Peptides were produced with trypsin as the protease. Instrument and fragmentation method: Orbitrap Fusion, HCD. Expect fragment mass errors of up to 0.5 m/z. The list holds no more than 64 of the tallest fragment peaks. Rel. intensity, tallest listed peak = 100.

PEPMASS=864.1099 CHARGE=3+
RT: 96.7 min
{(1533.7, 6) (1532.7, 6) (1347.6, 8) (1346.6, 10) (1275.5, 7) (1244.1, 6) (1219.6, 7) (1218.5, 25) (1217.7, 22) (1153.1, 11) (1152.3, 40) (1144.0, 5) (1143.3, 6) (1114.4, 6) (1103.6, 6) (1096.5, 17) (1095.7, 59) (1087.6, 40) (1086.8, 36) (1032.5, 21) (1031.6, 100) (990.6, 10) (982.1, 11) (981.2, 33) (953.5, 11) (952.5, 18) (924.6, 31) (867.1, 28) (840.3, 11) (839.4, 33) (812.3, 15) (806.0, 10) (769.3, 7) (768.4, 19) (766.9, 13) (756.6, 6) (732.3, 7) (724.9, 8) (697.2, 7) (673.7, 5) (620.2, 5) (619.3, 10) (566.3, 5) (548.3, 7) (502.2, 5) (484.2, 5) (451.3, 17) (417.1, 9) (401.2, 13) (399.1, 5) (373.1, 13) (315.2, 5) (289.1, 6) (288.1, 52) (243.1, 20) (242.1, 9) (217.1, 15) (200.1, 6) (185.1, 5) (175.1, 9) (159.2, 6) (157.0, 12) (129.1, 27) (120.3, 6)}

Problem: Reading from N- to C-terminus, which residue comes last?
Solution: That is arginine (R).

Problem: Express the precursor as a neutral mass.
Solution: The calculation (m/z − 1.00728) × 3 returns 2589.308 Da.

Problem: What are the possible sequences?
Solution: GVMLQTLDSLWKEHLAAMDYLR (confidence 0.99)

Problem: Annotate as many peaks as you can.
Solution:
129.1	a2
157.0	b2
159.2	imm. W
175.1	y1
288.1	b3 or y2
373.1	a4
401.2	b4
451.3	y3
548.3	y4-H2O
566.3	y4
673.7	y11^2+
697.2	y5
766.9	y12^2+
806.0	b21^3+ or y20-H2O^3+
812.3	y20^3+
839.4	y7
840.3	y7 iso1
867.1	y14^2+
924.6	y15^2+
952.5	y8
953.5	y8 iso1
981.2	y16^2+
1031.6	y17^2+
1095.7	y18^2+
1152.3	y19^2+ or b20^2+
1217.7	y20^2+
1218.5	y10
1219.6	y10 iso1
1346.6	y11
1347.6	y11 iso1
1532.7	y12
1533.7	y12 iso1

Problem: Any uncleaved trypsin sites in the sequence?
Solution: 1 altogether: after K12.

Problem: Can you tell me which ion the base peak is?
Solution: It is y17^2+ at m/z 1031.6: the last 17 residues (TLDSLWKEHLAAMDYLR), charge 2+.